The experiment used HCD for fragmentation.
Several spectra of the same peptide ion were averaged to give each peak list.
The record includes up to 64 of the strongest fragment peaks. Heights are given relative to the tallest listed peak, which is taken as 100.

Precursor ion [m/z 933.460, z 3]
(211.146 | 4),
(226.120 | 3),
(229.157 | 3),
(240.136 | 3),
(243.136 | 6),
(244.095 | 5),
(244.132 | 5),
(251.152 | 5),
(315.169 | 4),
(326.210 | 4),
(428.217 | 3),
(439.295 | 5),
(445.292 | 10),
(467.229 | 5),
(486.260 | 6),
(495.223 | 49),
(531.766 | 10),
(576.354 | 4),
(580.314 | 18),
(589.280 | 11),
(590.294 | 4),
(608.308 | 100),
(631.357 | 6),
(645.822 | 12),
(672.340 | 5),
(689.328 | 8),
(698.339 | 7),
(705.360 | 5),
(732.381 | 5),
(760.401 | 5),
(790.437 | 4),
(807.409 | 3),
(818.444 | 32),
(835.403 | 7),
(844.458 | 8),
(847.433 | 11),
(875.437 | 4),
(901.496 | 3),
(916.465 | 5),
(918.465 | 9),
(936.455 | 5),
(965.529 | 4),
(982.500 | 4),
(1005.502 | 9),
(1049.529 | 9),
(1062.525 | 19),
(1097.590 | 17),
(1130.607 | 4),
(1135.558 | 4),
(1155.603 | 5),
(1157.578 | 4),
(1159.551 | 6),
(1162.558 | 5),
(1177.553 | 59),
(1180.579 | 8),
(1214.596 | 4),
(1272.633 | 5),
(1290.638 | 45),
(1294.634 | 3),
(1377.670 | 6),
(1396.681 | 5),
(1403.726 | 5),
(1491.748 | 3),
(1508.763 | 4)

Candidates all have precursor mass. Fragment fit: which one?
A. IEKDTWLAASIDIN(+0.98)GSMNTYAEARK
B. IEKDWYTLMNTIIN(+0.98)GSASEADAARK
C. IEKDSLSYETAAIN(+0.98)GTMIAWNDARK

It's B: IEKDWYTLMNTIIN(+0.98)GSASEADAARK. Matching the b and y ions to the spectrum gives 4 for A, 26 for B and 7 for C.

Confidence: very high
Assignments:
y_4+ 445.292
y_6+ 631.357
y_7+ 760.401
y_8+ 847.433
y_9+ 918.465
y_10+ 1005.502
y_11+ 1062.525
y_11++ 531.766
y_12+ 1177.553
y_12++ 589.280
y_13+ 1290.638
y_13++ 645.822
y_14+ 1403.726
y_17++ 875.437
y_19++ 982.500
y_22++ 1214.596
b_2+ 243.136
b_4+ 486.260
b_5+ 672.340
b_6+ 835.403
b_7+ 936.455
b_8+ 1049.529
b_9+ 1180.579
b_10+ 1294.634
b_11++ 698.339
b_12+ 1508.763
y_12-H2O+ 1159.551
y_13-H2O+ 1272.633
b_9-H2O+ 1162.558
b_11-H2O+ 1377.670
b_11-H2O++ 689.328
a_6+ 807.409
internal KD 244.132